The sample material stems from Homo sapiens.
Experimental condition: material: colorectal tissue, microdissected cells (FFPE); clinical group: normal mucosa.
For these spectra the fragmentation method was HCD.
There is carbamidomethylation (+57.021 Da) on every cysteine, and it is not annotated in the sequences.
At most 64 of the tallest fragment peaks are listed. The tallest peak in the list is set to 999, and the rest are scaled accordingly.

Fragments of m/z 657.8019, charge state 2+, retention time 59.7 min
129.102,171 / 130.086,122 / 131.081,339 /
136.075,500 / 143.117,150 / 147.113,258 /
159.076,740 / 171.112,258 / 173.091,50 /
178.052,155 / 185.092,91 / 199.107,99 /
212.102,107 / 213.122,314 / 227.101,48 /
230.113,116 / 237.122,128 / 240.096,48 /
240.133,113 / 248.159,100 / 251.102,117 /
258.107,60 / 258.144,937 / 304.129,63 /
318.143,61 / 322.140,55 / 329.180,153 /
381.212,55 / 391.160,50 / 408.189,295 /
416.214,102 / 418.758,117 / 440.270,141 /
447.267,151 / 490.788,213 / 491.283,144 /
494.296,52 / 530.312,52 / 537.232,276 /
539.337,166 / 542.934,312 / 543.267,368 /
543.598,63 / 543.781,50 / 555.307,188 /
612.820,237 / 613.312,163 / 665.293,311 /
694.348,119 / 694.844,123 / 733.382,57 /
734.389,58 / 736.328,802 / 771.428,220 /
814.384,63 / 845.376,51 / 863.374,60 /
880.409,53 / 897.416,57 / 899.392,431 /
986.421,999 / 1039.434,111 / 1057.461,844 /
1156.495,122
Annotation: 129.102 (y1-H2O), 130.086 (y1-NH3), 131.081 (a2), 136.075 (immonium Y), 143.117 (int(AV-CO)), 147.113 (y1), 159.076 (b2), 171.112 (int(AV)), 230.113 (int(QE-CO)), 240.096 (int(QE-H2O)), 240.133 (b3-H2O), 248.159 (y2), 251.102 (int(SY)), 258.107 (int(QE)), 258.144 (b3), 304.129 (int(ASY-H2O)), 322.140 (int(ASY)), 329.180 (b4), 391.160 (y3-NH3), 408.189 (y3), 416.214 (b5), 537.232 (y4), 665.293 (y5), 736.328 (y6), 899.392 (y7), 986.421 (y8), 1057.461 (y9)
Candidate: SAVASYAQECTK
Estimated confidence: almost certain, 99%
Modifications: only the fixed ones | Calculated mass: 1313.5922 Da | Precursor mass error: -2.2 ppm | Backbone bonds with an ion: 10 of 11 | Protein: Mucin-2 (MUC2, Q02817) | Protein's organism: Homo sapiens | Neutral mass: 1313.589 Da